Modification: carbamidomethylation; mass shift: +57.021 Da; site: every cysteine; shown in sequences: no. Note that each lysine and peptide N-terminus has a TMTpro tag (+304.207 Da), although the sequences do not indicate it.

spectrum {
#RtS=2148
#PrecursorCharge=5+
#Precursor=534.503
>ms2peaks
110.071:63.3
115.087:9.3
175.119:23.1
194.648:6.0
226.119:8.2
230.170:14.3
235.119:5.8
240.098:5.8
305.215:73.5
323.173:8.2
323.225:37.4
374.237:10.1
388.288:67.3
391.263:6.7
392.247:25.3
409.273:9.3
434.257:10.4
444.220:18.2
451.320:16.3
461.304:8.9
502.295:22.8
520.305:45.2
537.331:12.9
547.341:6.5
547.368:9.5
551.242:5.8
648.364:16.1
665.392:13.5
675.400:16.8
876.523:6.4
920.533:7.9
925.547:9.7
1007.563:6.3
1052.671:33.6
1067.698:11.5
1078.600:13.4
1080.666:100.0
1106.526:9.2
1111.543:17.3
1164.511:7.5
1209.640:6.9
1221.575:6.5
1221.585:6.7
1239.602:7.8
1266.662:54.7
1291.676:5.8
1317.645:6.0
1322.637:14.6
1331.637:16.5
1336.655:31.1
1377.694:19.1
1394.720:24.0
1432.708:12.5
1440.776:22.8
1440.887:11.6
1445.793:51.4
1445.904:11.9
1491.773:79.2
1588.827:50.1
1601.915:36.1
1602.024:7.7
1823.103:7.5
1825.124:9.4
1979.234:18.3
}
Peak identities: 175.119 = y(1)+; 305.215 = cleaved tag; 323.173 = PPQ internal; 392.247 = b(1)+; 444.220 = y(4)+; 502.295 = b(2)-H2O+; 520.305 = b(2)+; 648.364 = b(3)+; 876.523 = y(5)+; 1007.563 = y(6)+; 1052.671 = a(4)+; 1078.600 = y(7)+; 1080.666 = b(4)+; 1209.640 = y(8)+; 1266.662 = y(9)+; 1377.694 = y(10)-NH3+; 1394.720 = y(10)+; 1491.773 = y(11)+; 1588.827 = y(12)+
Hits: {"SQQKPPQGMAMKPGDR": "confident"}
PTMs: only the fixed ones
Calculated monoisotopic mass: 2667.4770 Da
Cleavages seen: 13 of 15
Protein match: Phosphoacetylglucosamine mutase (Pgm3, A6I1U8)
Residues: 256-271
Order not fixed by the main ion series: P13-D15

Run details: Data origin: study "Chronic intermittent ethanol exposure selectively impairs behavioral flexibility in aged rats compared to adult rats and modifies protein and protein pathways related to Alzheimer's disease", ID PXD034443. Sample organism: Rattus norvegicus. Sample conditions: material: hippocampus; time: young adult (8 weeks old at start); tmt mix: ethanol gavage and water gavage rats; fraction: 13. Cleavage enzyme: trypsin. MS/MS acquired on Q Exactive HF.